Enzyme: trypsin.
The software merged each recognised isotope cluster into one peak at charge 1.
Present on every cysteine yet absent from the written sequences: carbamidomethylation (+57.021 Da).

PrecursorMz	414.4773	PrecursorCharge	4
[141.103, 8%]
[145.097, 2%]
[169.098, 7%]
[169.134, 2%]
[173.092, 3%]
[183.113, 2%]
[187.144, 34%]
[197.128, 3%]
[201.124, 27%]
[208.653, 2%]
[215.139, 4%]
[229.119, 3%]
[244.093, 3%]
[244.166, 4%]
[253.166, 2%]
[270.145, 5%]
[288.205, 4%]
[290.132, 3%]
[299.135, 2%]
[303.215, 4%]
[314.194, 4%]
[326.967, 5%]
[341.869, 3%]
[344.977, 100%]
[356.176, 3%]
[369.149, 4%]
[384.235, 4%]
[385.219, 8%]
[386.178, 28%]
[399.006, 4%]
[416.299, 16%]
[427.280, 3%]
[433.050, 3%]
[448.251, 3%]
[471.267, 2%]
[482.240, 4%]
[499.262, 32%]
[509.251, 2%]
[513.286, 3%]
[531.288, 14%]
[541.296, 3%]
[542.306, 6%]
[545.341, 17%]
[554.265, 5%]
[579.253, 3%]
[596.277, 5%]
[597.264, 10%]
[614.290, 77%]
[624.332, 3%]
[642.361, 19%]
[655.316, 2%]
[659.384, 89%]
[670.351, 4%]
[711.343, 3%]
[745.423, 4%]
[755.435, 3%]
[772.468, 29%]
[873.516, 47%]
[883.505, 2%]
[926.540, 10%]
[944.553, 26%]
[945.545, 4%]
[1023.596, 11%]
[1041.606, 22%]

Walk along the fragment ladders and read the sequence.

The uncharged mass of the precursor at m/z 414.4773 (4+) is 1653.880 Da.

From the C-terminus, the y series, with water plus one proton (19.018) as its origin:
y2 303.215: +284.197 = a gap that could be K + R
y3 416.299: +113.084 = L/I
y4 545.341: +129.042 = E
y5 659.384: +114.043 = N
y6 772.468: +113.084 = L/I
y7 873.516: +101.048 = T
y8 944.553: +71.037 = A
y9 1041.606: +97.053 = P
Between the last y ion and the whole peptide (MH+): 613.28 = a gap that this step does not resolve

For the b series, read from the N-terminus and start from a proton (1.007):
b2 229.119: +228.112 = a gap that could be D + L/I, or E + V, or M + P
b3 385.219: +156.100 = R
b4 499.262: +114.043 = N
b5 614.290: +115.028 = D
b6 711.343: +97.053 = P

Putting the steps together: {228.112}RNDPATLNEL{284.197}. This is not a full sequence. Leu and Ile weigh the same, so both are written L.

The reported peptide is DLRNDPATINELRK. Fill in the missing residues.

- DL: calculated 228.111, observed 228.112
- RK: calculated 284.196, observed 284.197
Its calculated mass is 1653.880 Da, and the precursor gives 1653.880.

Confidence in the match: 0.99
Ions assigned: 303.215: y2 +RK, 416.299: y3 +L, 208.653: y3 2+, 545.341: y4 +E, 659.384: y5 +N, 772.468: y6 +I, 873.516: y7 +T, 944.553: y8 +A, 1041.606: y9 +P, 229.119: b2 +DL, 385.219: b3 +R, 499.262: b4 +N, 614.290: b5 +D, 711.343: b6 +P, 356.176: b6 2+, 642.361: y5-NH3, 755.435: y6-NH3, 926.540: y8-H2O, 1023.596: y9-H2O, 482.240: b4-NH3, 596.277: b5-H2O, 597.264: b5-NH3, 299.135: b5-NH3 2+, 201.124: a2, 471.267: a4, 141.103: int PA-CO, 145.097: int AT-CO, 169.098: int PA, 173.092: int AT, 187.144: int TI-CO, 197.128: int TI-H2O, 215.139: int TI, 244.093: int NE, 270.145: int PAT, 384.235: int LRN, 386.178: int RND